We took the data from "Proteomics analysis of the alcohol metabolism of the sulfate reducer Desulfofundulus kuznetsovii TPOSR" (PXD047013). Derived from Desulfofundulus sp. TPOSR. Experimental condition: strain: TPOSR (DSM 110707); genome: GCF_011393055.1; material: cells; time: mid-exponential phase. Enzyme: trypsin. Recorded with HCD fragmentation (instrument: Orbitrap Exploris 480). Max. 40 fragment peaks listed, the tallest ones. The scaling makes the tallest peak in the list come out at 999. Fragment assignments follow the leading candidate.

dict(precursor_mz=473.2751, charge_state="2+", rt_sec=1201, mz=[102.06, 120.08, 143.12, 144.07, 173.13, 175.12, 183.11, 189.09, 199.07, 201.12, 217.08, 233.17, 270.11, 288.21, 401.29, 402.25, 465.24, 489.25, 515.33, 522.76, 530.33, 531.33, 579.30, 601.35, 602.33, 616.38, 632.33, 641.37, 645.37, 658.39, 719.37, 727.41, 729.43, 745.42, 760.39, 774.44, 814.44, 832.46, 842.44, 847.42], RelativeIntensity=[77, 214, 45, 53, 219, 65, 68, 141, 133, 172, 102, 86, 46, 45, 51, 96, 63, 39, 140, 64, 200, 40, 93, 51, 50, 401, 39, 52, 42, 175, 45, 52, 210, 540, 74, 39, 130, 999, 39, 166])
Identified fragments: 288.21 is y2, 402.25 is y3, 515.33 is y4, 616.38 is y5, 745.42 is y6, 832.46 is y7, 201.12 is b2, 814.44 is b7, 727.41 is y6-H2O, 183.11 is b2-H2O, 173.13 is a2, 189.09 is internal SE-CO, 199.07 is internal SE-H2O, 217.08 is internal SE, 102.06 is immonium E
Sequence: ISETLNRL (0.99)
Monoisotopic mass: 944.5291 Da
Precursor mass error: +6.9 ppm
Bond coverage: 7 of 7
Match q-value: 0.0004
Neutral mass: 944.536 Da
Specificity: one end was not made by the enzyme